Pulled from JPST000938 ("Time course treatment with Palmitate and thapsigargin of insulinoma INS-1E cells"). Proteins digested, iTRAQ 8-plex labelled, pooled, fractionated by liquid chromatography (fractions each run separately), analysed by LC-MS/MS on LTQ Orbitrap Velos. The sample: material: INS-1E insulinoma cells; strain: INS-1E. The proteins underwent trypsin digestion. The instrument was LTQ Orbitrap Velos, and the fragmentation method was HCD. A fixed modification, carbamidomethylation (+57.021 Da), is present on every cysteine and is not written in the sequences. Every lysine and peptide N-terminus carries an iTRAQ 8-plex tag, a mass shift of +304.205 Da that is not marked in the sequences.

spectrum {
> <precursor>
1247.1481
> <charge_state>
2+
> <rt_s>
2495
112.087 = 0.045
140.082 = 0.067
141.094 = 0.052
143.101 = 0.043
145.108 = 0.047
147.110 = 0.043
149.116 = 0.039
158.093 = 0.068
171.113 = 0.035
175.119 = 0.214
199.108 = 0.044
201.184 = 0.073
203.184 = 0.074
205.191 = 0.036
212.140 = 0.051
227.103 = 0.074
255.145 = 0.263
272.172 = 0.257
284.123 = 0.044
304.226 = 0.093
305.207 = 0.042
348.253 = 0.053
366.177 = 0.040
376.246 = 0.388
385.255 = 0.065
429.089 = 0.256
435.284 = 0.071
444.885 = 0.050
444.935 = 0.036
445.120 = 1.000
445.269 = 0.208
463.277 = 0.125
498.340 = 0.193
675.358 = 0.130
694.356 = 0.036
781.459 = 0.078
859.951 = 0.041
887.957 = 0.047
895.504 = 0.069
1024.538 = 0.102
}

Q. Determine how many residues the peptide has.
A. 20 residues long.

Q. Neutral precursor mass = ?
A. M = (m/z − 1.00728) × 2 = 2492.282 Da.

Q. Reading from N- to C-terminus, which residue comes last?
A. The residue is arginine (R).

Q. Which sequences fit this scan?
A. ASPDTPPERVDENGPELLPR [0.99]

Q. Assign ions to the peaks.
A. 112.09 imm. R-NH3, 158.09 y1-NH3, 171.11 internal TP-CO, 175.12 y1, 199.11 internal TP, 227.10 internal PE, 255.15 y2-NH3, 272.17 y2, 284.12 internal GPE, 305.21 intact tag, 348.25 a1, 376.25 b1, 385.26 y3, 435.28 a2, 445.27 b2-H2O, 463.28 b2, 498.34 y4, 675.36 b4, 694.36 internal PPERVD, 781.46 y7, 895.50 y8, 1024.54 y9

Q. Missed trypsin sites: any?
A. missed=1; after R9.

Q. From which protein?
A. Stalled ribosome sensor GCN1 (Gcn1, F1LRI5, Rattus norvegicus), residues 1018 to 1037 (not unique: other genes encoding it, 1).